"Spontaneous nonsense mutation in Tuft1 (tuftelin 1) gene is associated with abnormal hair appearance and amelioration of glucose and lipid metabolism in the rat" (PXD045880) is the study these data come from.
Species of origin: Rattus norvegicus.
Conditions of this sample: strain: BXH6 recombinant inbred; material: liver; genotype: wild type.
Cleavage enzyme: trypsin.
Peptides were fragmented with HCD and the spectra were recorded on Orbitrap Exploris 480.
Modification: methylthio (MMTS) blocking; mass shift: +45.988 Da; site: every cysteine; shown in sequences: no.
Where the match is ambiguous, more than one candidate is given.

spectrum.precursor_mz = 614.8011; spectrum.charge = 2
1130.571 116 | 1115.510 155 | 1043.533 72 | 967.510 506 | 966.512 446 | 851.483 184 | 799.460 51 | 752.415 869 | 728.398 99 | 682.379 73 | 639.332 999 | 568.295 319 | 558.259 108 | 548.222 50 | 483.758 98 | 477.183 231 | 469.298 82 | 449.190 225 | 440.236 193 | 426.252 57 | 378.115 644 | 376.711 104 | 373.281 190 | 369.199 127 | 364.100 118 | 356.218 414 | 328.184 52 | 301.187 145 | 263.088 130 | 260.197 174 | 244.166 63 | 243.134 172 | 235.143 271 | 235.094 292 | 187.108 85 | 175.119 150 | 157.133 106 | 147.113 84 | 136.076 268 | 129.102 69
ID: LCDVLAQAGHR (prob. 99%)
Elemental formula: C50H85N17O15S2
Error: +2.0 ppm
Share of listed intensity explained: 69%
Protein match: Sulfite oxidase, mitochondrial (Suox, Q07116)
Position in protein: 299-309
Species: Rattus norvegicus
Precursor neutral mass: 1227.588 Da
Fragment matches: 175.119 y1; 235.094 a2; 263.088 b2; 328.184 int DVL; 364.100 int CDV; 369.199 y3; 376.711 y7++; 378.115 b3; 440.236 y4; 449.190 a4; 477.183 b4; 483.758 y9++; 558.259 y10++; 568.295 y5; 639.332 y6; 752.415 y7; 851.483 y8; 966.512 y9; 967.510 y9 isotope; 1115.510 y10